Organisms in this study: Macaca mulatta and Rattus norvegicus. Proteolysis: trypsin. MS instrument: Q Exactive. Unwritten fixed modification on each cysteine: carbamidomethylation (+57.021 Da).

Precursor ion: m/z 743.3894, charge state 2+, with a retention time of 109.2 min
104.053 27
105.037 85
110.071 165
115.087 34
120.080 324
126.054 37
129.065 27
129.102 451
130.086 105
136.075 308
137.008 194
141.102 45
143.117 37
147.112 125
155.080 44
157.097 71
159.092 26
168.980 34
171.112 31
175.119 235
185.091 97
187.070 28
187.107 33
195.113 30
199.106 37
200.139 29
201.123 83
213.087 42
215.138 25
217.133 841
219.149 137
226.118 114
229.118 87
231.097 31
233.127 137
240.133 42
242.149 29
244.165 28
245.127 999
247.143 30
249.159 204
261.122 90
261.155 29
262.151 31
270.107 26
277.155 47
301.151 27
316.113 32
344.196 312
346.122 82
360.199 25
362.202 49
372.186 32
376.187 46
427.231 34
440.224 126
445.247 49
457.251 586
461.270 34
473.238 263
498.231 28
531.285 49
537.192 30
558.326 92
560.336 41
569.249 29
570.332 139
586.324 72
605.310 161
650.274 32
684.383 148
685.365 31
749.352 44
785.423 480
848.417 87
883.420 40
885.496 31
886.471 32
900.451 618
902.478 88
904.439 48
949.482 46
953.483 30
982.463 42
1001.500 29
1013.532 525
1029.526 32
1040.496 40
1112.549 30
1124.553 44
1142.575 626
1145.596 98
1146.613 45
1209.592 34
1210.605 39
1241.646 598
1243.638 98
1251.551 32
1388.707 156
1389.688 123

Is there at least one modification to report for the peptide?
No modifications to list.

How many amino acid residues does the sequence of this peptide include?
Residue count: 13.

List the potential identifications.
PFVELDTNLPANR
Posterior probability: 99%
Other contenders: nothing close

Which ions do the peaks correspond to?
b2 = 245.13, a2 = 217.13, y10 = 1142.58, y8 = 900.45, y11 = 1241.65, y4 = 457.25, y9 = 1013.53, y7 = 785.42, F immonium = 120.08, b3 = 344.20, b4 = 473.24, y1 = 175.12, y12 = 1388.71, y6 = 684.38, y5 = 570.33, internal FV-CO = 219.15, y4-NH3 = 440.22, a5 = 558.33, internal VE = 229.12, internal VE-CO = 201.12, b5 = 586.32, a4 = 445.25, internal FVE = 376.19, y8-NH3 = 883.42, b9 = 1029.53, internal FV = 247.14, y3 = 360.20

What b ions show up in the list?
b2, b3, b4, b5 and b9.

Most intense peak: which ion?
For m/z 245.127, the assignment is b2: the first 2 residues (PF), charge 1+.